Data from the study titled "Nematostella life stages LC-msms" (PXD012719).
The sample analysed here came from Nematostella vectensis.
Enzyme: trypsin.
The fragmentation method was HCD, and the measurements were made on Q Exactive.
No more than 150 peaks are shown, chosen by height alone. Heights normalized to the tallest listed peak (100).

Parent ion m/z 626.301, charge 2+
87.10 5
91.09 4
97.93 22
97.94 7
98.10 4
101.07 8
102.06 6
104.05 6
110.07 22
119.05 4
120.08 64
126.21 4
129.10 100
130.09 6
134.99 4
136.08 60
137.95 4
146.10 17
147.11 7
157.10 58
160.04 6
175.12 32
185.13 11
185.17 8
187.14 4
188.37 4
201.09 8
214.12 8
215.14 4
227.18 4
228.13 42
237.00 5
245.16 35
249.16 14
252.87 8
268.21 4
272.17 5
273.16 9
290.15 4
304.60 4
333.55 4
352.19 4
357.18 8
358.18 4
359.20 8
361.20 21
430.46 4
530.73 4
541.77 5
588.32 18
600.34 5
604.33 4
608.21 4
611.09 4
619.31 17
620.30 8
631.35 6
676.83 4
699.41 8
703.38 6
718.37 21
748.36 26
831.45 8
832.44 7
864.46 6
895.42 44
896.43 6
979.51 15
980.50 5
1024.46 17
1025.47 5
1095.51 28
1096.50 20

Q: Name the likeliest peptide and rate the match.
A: [Carbamyl]-IAEFC[Carbamidomethyl]NLWR (85%)

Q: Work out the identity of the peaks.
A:
y1 175.12
y2 361.20
y4 588.32
y5 748.36
y6 895.42
y7 1024.46
y8 1095.51
b1 157.10
b2 228.13
b3 357.18
a1 129.10
int. AE 201.09
imm. E 102.06
imm. F 120.08
b3 isotope 358.18
y6 isotope 896.43
y7 isotope 1025.47
y8 isotope 1096.50

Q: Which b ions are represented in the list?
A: b1, b2 and b3.